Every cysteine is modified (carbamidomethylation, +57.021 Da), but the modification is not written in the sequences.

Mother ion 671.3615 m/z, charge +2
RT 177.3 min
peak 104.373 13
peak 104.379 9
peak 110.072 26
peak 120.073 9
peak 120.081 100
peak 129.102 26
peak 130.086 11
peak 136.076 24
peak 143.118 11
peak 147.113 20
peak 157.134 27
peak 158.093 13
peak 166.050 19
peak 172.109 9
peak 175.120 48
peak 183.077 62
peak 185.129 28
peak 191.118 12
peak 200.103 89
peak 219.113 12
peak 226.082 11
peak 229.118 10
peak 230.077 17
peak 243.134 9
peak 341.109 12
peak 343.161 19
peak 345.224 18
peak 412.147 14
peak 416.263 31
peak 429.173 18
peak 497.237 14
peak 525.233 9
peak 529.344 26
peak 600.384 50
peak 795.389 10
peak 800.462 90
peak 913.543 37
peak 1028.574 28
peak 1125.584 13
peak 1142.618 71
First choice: AQNDLEAAIAGLR
Conf.: 0.99
Chemical formula: C56H96N18O20
Theoretical neutral mass: 1340.7048 Da
Precursor mass error: +2.7 ppm
Bonds covered: 9 of 12
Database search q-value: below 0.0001
Species: Bordetella bronchiseptica
Neutral mass: 1340.708 Da
Annotation:
- y1 +R, 175.120
- y3 +GL, 345.224
- y4 +A, 416.263
- y5 +I, 529.344
- y6 +A, 600.384
- y8 +EA, 800.462
- y9 +L, 913.543
- y10 +D, 1028.574
- y11 +N, 1142.618
- b2 +AQ, 200.103
- b4 +ND, 429.173
- y1-NH3, 158.093
- y11-NH3, 1125.584
- b2-NH3, 183.077
- b4-NH3, 412.147
- b5-NH3, 525.233
- a2, 172.109
- internal AI-CO, 157.134
- internal AI, 185.129
- internal DL, 229.118
- internal ND, 230.077
- internal LE, 243.134
- internal NDL, 343.161

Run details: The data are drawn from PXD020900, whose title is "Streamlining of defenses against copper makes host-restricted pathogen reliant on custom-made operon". Biological source: Bordetella bronchiseptica. The sample: material: cells; medium: Stainer-Scholte medium. Digestion protease: trypsin. MS/MS acquired on Q Exactive.